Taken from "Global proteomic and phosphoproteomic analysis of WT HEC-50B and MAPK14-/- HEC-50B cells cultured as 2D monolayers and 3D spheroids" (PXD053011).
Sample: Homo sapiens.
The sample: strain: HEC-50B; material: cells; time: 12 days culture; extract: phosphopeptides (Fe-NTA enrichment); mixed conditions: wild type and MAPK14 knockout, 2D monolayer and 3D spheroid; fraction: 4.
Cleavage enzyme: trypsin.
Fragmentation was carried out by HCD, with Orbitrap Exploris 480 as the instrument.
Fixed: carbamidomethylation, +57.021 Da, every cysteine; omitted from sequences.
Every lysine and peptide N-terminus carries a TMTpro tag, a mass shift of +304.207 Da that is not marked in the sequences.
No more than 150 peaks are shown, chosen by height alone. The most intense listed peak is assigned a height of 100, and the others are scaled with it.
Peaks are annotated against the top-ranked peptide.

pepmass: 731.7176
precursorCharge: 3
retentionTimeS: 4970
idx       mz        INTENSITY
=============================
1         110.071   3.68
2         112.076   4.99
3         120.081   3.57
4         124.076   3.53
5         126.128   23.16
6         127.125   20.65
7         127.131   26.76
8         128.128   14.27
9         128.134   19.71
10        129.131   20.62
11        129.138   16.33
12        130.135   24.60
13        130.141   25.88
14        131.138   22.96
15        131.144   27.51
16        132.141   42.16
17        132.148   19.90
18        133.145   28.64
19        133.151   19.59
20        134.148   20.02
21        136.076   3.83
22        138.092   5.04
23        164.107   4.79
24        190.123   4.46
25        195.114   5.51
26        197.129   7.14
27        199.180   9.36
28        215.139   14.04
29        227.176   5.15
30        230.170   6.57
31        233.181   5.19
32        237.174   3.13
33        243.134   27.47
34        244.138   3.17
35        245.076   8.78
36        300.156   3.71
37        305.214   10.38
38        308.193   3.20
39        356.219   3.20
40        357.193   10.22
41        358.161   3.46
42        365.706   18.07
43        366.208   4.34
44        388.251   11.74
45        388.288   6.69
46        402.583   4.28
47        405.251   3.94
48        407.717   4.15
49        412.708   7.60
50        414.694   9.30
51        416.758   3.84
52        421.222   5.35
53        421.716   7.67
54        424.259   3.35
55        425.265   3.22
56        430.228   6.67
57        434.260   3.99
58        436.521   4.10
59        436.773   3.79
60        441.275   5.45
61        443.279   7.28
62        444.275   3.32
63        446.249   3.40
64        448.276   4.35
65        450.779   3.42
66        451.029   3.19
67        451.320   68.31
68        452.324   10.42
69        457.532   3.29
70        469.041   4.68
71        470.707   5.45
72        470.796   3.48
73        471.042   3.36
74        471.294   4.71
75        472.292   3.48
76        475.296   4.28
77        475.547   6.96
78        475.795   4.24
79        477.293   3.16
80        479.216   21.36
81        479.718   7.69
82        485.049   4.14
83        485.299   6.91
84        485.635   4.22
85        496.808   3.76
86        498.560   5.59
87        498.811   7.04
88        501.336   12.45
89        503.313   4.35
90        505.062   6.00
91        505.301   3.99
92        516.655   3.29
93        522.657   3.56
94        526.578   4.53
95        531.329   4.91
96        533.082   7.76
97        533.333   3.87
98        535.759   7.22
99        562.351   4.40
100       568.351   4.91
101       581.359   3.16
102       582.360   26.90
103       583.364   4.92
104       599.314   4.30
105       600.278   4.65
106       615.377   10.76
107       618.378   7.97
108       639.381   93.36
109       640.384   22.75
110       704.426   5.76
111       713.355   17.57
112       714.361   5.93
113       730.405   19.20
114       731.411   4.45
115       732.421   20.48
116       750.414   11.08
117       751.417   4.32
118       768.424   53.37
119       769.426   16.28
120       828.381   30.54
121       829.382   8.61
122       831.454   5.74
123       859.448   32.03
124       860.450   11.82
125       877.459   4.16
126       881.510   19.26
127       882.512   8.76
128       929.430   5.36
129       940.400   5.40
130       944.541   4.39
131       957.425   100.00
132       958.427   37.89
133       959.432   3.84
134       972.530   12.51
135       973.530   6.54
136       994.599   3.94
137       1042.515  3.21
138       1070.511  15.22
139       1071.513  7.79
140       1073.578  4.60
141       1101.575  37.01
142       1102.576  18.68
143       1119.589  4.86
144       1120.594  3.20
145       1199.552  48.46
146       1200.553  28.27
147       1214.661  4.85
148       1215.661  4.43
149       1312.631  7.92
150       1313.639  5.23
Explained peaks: y1 +K (451.320); y2 +M (582.360); y3 +G (639.381); y4 +E (768.424); y5 +I (881.510); y6 +I (994.599); b2 +T[+79.9663]L (599.314); b3 +N (713.355); b4 +D (828.381); b5 +E (957.425); b6 +L (1070.511); b7 +E (1199.552); b8 +I (1312.631); y4-H2O (750.414); b2-H3PO4 (501.336); b3-H3PO4 (615.377); b5-H3PO4 (859.448); b5-NH3 (940.400); b6-H3PO4 (972.530); b7-H3PO4 (1101.575); b8-H3PO4 (1214.661); a5 (929.430); a6 (1042.515); internal II-CO (199.180); internal EL-CO (215.139); internal II (227.176); internal EL (243.134); internal DE (245.076); internal IEG (300.156); internal LEI (356.219); internal DEL (358.161); whole tag (305.214); tag reporter (126.128); tag reporter (127.125); tag reporter (127.131); tag reporter (128.128); tag reporter (128.134); tag reporter (129.131); tag reporter (129.138); tag reporter (130.135); tag reporter (130.141); tag reporter (131.138); tag reporter (131.144); tag reporter (132.141); tag reporter (132.148); tag reporter (133.145); tag reporter (133.151); tag reporter (134.148); internal EL+i (244.138); y1+i (452.324); y2+i (583.364); y3+i (640.384); b3+i (714.361); y4-H2O+i (751.417); y4+i (769.426); b4+i (829.382); b5-H3PO4+i (860.450); y5+i (882.512); b5+i (958.427); b5+2i (959.432); b6-H3PO4+i (973.530); b6+i (1071.513); b7-H3PO4+i (1102.576); b7+i (1200.553); b8-H3PO4+i (1215.661); b8+i (1313.639)
Best match: T[+79.9663]LNDELEIIEGMK (firm, 99%)
Modified residues: phosphorylation on T1; Molecular formula: C80[13C]14H160N17[15N]4O33PS; Theoretical neutral mass: 2192.1297 Da; Precursor error: +0.6 ppm; Cleavages seen: 11 of 12; Source protein: 60 kDa heat shock protein, mitochondrial (HSPD1, P10809); Position in protein: 206-218; Neutral mass: 2192.131 Da; Order taken from the database: T1-L2